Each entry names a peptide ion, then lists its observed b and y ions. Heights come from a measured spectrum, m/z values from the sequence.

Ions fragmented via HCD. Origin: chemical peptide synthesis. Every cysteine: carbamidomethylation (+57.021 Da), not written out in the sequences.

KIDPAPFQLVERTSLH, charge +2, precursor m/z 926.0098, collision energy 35
156.077 100 y1
269.161 9 y2
357.213 42 b3
525.303 16 b5
613.342 8 y5
615.336 5 y10^2+
663.862 41 y11^2+
699.380 12 y12^2+
742.384 14 y6
747.907 24 y13^2+
748.417 15 b13^2+
805.420 6 y14^2+
841.453 13 y7
954.537 15 y8
1082.595 13 y9
1229.664 8 y10
1326.716 41 y11
1494.806 18 y13
1495.827 12 b13

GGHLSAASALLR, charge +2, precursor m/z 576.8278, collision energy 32
175.119 18 y1
252.109 100 b3
288.203 2 y2
365.193 33 b4
401.287 2 y3
452.225 12 b5
472.324 2 y4
519.806 26 y10^2+
523.262 7 b6
548.317 5 y11^2+
559.356 4 y5
594.299 6 b7
630.393 19 y6
701.430 22 y7
752.369 2 b9
788.462 94 y8
865.453 2 b10
901.547 41 y9

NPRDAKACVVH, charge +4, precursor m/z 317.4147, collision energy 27
156.077 100 y1
177.610 1 y3^2+
255.145 55 y2
257.626 3 y4^2+
293.144 3 y5^2+
352.519 7 y9^3+
354.214 16 y3
357.192 17 y6^2+
384.870 61 y10^3+
392.710 18 y7^2+
450.224 12 y8^2+
514.244 12 y4
585.281 19 y5

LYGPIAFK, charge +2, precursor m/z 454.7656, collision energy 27
147.113 17 y1
277.155 20 b2
294.181 24 y2
334.176 3 b3
365.218 6 y3
398.224 4 y7^2+
575.355 8 y5
615.350 4 b6
632.377 100 y6
795.440 38 y7

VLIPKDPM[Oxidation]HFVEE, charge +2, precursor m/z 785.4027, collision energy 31
148.060 5 y1
213.160 100 b2
277.103 4 y2
326.244 6 b3
523.240 2 y4
524.286 7 b9^2+
574.258 3 y9^2+
597.821 5 b10^2+
622.784 28 y10^2+
647.355 5 b11^2+
660.299 7 y5
666.419 6 b6
679.326 7 y11^2+
711.876 2 b12^2+
904.387 17 y7
910.507 3 b8
1019.414 5 y8
1047.566 2 b9
1147.509 4 y9
1244.562 37 y10
1293.702 2 b11

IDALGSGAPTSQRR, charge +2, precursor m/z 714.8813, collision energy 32
175.119 7 y1
229.118 8 b2
300.155 15 b3
331.220 1 y2
408.228 1 y7^2+
413.239 1 b4
436.738 2 y8^2+
459.279 1 y3
470.261 1 b5
480.254 2 y9^2+
508.765 3 y10^2+
546.311 1 y4
557.293 1 b6
565.307 3 y11^2+
600.826 100 y12^2+
614.314 1 b7
658.339 4 y13^2+
685.352 1 b8
744.411 3 y6
815.448 1 y7
872.470 1 y8
959.502 1 y9
1016.523 3 y10
1129.607 1 y11
1254.644 2 b13

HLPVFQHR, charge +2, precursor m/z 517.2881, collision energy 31
175.119 5 y1
251.150 51 b2
392.217 5 y6^2+
448.759 1 y7^2+
587.305 2 y4
686.373 3 y5
783.426 100 y6
896.510 4 y7

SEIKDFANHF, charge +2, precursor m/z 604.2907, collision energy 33
166.086 67 y1
217.082 100 b2
303.145 48 y2
330.166 10 b3
417.188 14 y3
439.711 22 y7^2+
458.261 7 b4
488.225 14 y4
496.253 22 y8^2+
521.751 20 b9^2+
573.288 18 b5
635.294 28 y5
720.356 6 b6
750.321 64 y6
791.393 10 b7
878.416 58 y7
905.436 17 b8
991.500 13 y8
1042.495 8 b9

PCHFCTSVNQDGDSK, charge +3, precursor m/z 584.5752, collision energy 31
147.113 8 y1
234.145 38 y2
258.091 4 b2
325.143 4 y6^2+
349.172 3 y3
351.628 24 b5^2+
382.164 13 y7^2+
395.150 21 b3
402.152 18 b6^2+
406.193 30 y4
445.668 28 b7^2+
521.220 43 y5
542.218 16 b4
552.224 7 b9^2+
616.253 3 b10^2+
649.279 21 y6
702.249 12 b5
763.322 100 y7
803.296 11 b6
803.306 11 b14^2+
862.390 26 y8
890.328 29 b7
949.422 19 y9
989.397 10 b8
1050.470 11 y10
1103.440 3 b9